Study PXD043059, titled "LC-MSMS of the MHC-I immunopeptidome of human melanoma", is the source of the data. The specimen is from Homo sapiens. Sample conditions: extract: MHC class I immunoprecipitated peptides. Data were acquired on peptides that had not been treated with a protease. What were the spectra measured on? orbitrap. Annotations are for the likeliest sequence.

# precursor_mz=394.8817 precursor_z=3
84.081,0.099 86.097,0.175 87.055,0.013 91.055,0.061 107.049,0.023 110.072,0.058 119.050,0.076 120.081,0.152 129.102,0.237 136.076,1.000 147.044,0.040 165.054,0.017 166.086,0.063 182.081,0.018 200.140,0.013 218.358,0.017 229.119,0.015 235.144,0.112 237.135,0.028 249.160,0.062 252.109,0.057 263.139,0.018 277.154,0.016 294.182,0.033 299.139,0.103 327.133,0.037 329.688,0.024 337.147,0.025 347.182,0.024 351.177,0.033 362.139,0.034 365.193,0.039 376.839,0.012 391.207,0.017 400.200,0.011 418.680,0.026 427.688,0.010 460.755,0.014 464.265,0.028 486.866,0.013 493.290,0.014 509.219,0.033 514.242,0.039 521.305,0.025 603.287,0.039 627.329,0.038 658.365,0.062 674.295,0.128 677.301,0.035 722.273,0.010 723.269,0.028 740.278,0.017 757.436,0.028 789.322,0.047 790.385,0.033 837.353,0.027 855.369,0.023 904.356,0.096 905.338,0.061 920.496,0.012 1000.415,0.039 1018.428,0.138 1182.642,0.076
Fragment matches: 166.086 y1+ +F, 294.182 y2+ +K, 521.305 y4+ +NI, 658.365 y5+ +H, 329.688 y5++, 757.436 y6+ +V, 920.496 y7+ +Y, 460.755 y7++, 263.139 b2+ +VY, 277.154 y2-NH3+, 235.144 a2+, 237.135 int. VH, 252.109 int. HN, 299.139 int. YY-CO, 327.133 int. YY, 351.177 int. VHN, 365.193 int. HNI, 400.200 int. YVH, 464.265 int. VHNI, 493.290 int. HNIK, 514.242 int. YVHN, 84.081 imm(K-NH3), 86.097 imm(L/I), 87.055 imm(N), 110.072 imm(H), 120.081 imm(F), 136.076 imm(Y)
Best hit: VYYVHNIKF (high, 99%)
PTMs: none
Precursor mass error: -0.0 ppm
Backbone bonds with an ion: 6 of 8
Protein: Volume-regulated anion channel subunit LRRC8A (LRRC8A, Q8IWT6)
Organism: Homo sapiens
Precursor neutral mass: 1181.623 Da